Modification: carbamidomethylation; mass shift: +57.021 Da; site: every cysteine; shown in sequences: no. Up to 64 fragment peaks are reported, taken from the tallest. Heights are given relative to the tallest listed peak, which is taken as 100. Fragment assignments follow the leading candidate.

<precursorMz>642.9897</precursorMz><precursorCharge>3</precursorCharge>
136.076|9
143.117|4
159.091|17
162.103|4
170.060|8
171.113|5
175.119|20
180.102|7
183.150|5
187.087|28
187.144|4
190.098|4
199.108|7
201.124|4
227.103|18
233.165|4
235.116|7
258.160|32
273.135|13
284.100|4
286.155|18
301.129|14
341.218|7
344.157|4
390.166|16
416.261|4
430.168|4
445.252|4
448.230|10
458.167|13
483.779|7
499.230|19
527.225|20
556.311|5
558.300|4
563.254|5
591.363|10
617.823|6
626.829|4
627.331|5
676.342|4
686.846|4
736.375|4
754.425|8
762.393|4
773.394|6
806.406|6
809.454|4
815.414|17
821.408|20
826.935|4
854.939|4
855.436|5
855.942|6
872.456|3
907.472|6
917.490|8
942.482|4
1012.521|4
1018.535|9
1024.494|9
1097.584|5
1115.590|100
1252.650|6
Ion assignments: y1 +R (175.119); y5 (591.363); y6 +Y (754.425); y7 +Y (917.490); y8 +T (1018.535); y9 +P (1115.590); y9++ (558.300); y10 +H (1252.650); y10++ (626.829); y13++ +PEY (821.408); b2 +VW (286.155); y9-H2O (1097.584); y10-H2O++ (617.823); a2 (258.160); int(PT-CO) (171.113); int(PT) (199.108); int(PE) (227.103); int(YH-CO) (273.135); int(YH) (301.129); int(PEY) (390.166); int(YHPT) (499.230); int(PEYH) (527.225); imm Y (136.076); imm W (159.091); y10++ M+1 (627.331)
Proposed peptide: VWPEYHPTYYGVFLR - 98%
Formula: C96H127N21O22
Theoretical neutral mass: 1925.9465 Da
Precursor error: +0.4 ppm
Cleavages seen: 8 of 14
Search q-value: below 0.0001
Residues whose order the peaks leave open: V1-W2, P3-Y5, G11-L14

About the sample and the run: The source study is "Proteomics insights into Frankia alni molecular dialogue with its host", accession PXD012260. Organism(s): Frankia alni ACN14a. The proteins had been digested by trypsin. Acquisition instrument: Q Exactive.